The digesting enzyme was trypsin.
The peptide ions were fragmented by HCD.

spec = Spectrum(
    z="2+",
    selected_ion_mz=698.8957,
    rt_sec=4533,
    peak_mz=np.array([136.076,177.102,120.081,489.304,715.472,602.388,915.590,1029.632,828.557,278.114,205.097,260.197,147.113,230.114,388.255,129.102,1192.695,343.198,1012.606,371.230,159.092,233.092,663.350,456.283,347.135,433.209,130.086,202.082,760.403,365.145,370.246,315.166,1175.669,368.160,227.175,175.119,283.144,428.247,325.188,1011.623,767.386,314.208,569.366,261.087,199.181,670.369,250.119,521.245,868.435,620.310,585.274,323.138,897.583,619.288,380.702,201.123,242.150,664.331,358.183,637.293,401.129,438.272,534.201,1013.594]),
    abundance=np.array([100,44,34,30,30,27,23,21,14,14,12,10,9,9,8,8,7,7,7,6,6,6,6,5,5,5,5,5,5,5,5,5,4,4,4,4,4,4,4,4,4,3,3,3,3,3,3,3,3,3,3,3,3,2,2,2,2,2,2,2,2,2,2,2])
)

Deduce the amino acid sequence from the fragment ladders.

The precursor ion at m/z 698.8957 carries charge 2+, so its neutral mass is 1395.777 Da.

y ladder (C-terminus first), start = water + proton (19.018):
y1 147.113: +128.095 = K
y2 260.197: +113.084 = L/I
y3 388.255: +128.058 = Q
y4 489.304: +101.049 = T
y5 602.388: +113.084 = L/I
y6 715.472: +113.084 = L/I
y7 828.557: +113.085 = L/I
y8 915.590: +87.033 = S
y9 1029.632: +114.042 = N
y10 1192.695: +163.063 = Y
What is left from the last y ion to MH+: 204.09 = a gap, perhaps F + G

Reading from the N-terminal end, the b series starts at a proton (1.007):
b2 205.097: +204.090 = a gap, perhaps F + G
b3 368.160: +163.063 = Y

Putting the steps together: <gap 204.090>YNSLLLTQLK. This is not a full sequence. Mass does not tell L from I, so L stands for either.

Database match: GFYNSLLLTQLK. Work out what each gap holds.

- GF: calculated 204.090, observed 204.090
Peptide mass: 1395.776 Da (calculated).

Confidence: 99%
Fragment matches:
120.08: imm F
129.10: y1-18
130.09: y1-17
136.08: imm Y
147.11: y1
177.10: a2
199.18: int(LL-28)
201.12: int(SL)
202.08: int(NS)
205.10: b2
227.18: int(LL)
230.11: int(TQ)
242.15: int(QL)
250.12: int(YN-28)
260.20: y2
278.11: int(YN)
314.21: int(SLL)
315.17: int(NSL)
325.19: int(LTQ-18)
343.20: int(LTQ)
347.14: int(YNS-18)
365.15: int(YNS)
368.16: b3
370.25: y3-18
371.23: y3-17
388.26: y3
456.28: int(LLTQ)
489.30: y4
602.39: y5
715.47: y6
828.56: y7
897.58: y8-18
915.59: y8
1011.62: y9-18
1012.61: y9-17
1029.63: y9
1175.67: y10-17
1192.70: y10